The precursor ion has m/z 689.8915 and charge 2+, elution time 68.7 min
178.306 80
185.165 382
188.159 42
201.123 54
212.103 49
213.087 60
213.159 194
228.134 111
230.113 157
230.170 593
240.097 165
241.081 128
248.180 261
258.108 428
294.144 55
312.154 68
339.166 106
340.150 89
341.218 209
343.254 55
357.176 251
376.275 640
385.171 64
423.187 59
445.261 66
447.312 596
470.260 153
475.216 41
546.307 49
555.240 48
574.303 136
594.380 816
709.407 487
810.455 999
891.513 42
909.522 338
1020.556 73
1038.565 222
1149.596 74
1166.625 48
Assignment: LVQEVTDFAK[TMT6plex] 99%
Formula: C60[13C]4H104N13[15N]O19 | Bond coverage: 8 of 9 | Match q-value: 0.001 | Measured neutral mass: 1377.768 Da
Marked peaks:
178.306 80 ?
185.165 382 a2
188.159 42 ?
201.123 54 internal VT
212.103 49 ?
213.087 60 ?
213.159 194 b2
228.134 111 internal VQ
230.113 157 internal QE-CO
230.170 593 intact tag
240.097 165 internal QE-H2O
241.081 128 ?
248.180 261 ?
258.108 428 internal QE
294.144 55 ?
312.154 68 ?
339.166 106 internal VQE-H2O
340.150 89 ?
341.218 209 b3
343.254 55 ?
357.176 251 internal VQE
376.275 640 y1
385.171 64 ?
423.187 59 ?
445.261 66 ?
447.312 596 y2
470.260 153 b4
475.216 41 ?
546.307 49 ?
555.240 48 ?
574.303 136 ?
594.380 816 y3
709.407 487 y4
810.455 999 y5
891.513 42 y6-H2O
909.522 338 y6
1020.556 73 y7-H2O
1038.565 222 y7
1149.596 74 y8-NH3
1166.625 48 y8

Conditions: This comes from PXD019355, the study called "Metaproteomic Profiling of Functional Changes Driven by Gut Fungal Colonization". The biological source of the sample is Mus musculus. Jejunal tissue lysed by bead-beating, trypsin digested, TMT 6-plex labelled, C18 nanoLC 120 min gradient, Orbitrap Fusion Lumos with MS2 and MS3 (SPS) acquisition. Digestion: trypsin. Instrument and fragmentation method: Orbitrap Fusion Lumos, HCD.